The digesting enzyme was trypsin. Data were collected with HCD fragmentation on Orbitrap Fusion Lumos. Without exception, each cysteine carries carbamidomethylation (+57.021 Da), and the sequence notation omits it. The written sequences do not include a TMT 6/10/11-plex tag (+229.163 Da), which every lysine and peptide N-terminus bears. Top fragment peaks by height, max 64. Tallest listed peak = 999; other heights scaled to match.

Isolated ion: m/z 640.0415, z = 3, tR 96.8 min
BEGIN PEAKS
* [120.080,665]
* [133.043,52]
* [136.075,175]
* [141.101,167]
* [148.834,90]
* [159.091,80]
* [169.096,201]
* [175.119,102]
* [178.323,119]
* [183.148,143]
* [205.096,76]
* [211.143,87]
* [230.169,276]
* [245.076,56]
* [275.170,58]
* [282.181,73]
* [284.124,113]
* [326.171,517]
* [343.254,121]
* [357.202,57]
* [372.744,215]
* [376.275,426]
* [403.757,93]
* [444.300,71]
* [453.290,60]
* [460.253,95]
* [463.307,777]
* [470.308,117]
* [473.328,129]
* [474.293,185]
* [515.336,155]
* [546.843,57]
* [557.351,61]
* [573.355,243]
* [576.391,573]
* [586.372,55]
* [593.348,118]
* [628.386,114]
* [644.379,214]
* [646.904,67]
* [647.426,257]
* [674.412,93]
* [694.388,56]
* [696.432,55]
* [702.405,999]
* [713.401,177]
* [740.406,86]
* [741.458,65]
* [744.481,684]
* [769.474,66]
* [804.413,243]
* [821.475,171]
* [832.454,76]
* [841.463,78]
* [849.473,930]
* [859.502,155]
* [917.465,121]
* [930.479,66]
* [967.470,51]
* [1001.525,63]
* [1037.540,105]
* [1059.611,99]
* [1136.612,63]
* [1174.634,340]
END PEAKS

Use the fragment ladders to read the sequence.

With a charge of 3+, the precursor at m/z 640.0415 amounts to 1917.103 Da as a neutral molecule.

In the y series, reading runs from the C-terminus and begins at water plus a proton (19.018):
y1 376.275: +357.257 = K(+229.16)
y2 463.307: +87.032 = S
y3 576.391: +113.084 = L/I
y4 647.426: +71.035 = A
y5 744.481: +97.055 = P
y6 859.502: +115.021 = D
Taking the last y ion from MH+ leaves 1058.61 = residues not identified by this step

b series, N-terminal end first, starting from the mass of a proton (1.007):
b1 343.254: +342.247 = L/I with the terminal +229.16
b2 474.293: +131.039 = M
b4 702.405: +228.112 = perhaps D + L/I, or E + V, or M + P (order unknown)
b5 849.473: +147.068 = F
b7 1059.611: +210.138 = perhaps L/I + P (order unknown)
b8 1174.634: +115.023 = D

Sequence with mass gaps: LM<gap 228.112>F<gap 210.138>DPALSK. L = Leu or Ile.

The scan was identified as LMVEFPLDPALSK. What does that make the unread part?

VE accounts for the 228.112 gap (calc. 228.111).
PL accounts for the 210.138 gap (calc. 210.137).
The whole peptide comes to 1917.105 Da, against 1917.103 measured.

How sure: secure, 99%
Ion assignments: 120.08 immonium F; 141.10 int PA-CO; 169.10 int PA; 183.15 int PL-CO; 211.14 int PL; 230.17 intact tag; 282.18 int PAL; 284.12 int DPA; 326.17 int PLD; 343.25 b1; 372.74 y5^2; 376.28 y1; 463.31 y2; 474.29 b2; 576.39 y3; 647.43 y4; 674.41 a4; 702.41 b4; 744.48 y5; 821.48 a5; 849.47 b5; 859.50 y6; 1059.61 b7; 1174.63 b8